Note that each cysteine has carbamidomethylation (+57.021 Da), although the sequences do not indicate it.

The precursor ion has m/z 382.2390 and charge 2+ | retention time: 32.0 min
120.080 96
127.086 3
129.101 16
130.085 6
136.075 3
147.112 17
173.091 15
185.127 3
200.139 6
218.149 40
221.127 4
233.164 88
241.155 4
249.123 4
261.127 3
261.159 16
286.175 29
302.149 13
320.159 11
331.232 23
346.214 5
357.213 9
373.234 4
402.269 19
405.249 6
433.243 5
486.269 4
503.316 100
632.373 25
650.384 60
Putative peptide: LFTALAK
How sure: secure
Monoisotopic mass: 762.4640 Da | Precursor mass error: -0.7 ppm | Share of listed intensity explained: 96% | Backbone bonds with an ion: 6 of 6 | Precursor neutral mass: 762.463 Da | Residues whose order the peaks leave open: none
Interpreted peaks:
120.080 96 imm. F
127.086 3 ?
129.101 16 y1-H2O
130.085 6 y1-NH3
136.075 3 ?
147.112 17 y1
173.091 15 TA internal
185.127 3 AL internal
200.139 6 y2-H2O
218.149 40 y2
221.127 4 FT-CO internal
233.164 88 a2
241.155 4 ?
249.123 4 FT internal
261.127 3 ?
261.159 16 b2
286.175 29 TAL internal
302.149 13 FTA-H2O internal
320.159 11 FTA internal
331.232 23 y3
346.214 5 ?
357.213 9 TALA internal
373.234 4 precursor-H2O++
402.269 19 y4
405.249 6 a4
433.243 5 b4
486.269 4 ?
503.316 100 y5
632.373 25 y6-H2O
650.384 60 y6

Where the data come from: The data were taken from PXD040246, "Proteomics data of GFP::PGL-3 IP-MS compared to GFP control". In terms of species, the sample is from Caenorhabditis elegans. The sample: material: embryos; treatment: heat stress (26 °C); extract: GFP-Trap immunoprecipitation. Protein digestion was performed with trypsin. Fragmentation: HCD; instrument: Orbitrap Exploris 480.